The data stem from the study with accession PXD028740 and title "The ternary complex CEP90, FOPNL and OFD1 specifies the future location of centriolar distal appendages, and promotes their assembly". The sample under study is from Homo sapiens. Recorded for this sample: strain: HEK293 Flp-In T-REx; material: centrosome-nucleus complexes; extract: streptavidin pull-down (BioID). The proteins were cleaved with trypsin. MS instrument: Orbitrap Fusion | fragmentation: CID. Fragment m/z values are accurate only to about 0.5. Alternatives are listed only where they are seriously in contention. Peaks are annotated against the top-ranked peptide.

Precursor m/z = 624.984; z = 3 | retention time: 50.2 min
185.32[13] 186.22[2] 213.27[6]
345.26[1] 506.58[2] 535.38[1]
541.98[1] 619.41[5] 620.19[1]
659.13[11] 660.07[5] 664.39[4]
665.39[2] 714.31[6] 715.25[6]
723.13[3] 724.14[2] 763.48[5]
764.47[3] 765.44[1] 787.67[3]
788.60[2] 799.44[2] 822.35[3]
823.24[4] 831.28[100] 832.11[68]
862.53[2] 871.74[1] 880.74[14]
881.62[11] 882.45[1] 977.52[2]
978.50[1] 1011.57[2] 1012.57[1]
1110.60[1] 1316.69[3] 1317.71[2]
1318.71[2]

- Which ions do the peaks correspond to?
  664.39 y5, 763.48 y6 +V, 862.53 y7 +V, 977.52 y8 +D, 1316.69 y11 +PNK, 659.13 y11^2+, 723.13 y12^2+ +Q, 787.67 y13^2+ +E, 831.28 y14^2+ +S, 880.74 y15^2+ +V, 213.27 b2 +LV, 1011.57 b9, 1110.60 b10 +V, 185.32 a2, 665.39 y5 isotope, 764.47 y6 isotope, 978.50 y8 isotope, 1012.57 b9 isotope, 1317.71 y11 isotope

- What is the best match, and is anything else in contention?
  #1 LVSEQPNKDVVEQMEK (99%)

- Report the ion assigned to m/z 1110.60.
  Assignment for m/z 1110.60: b10, i.e. the first 10 residues (LVSEQPNKDV), charge 1+.

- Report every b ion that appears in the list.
  b2, b9 and b10.

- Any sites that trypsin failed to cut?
  1, C-terminal to K8.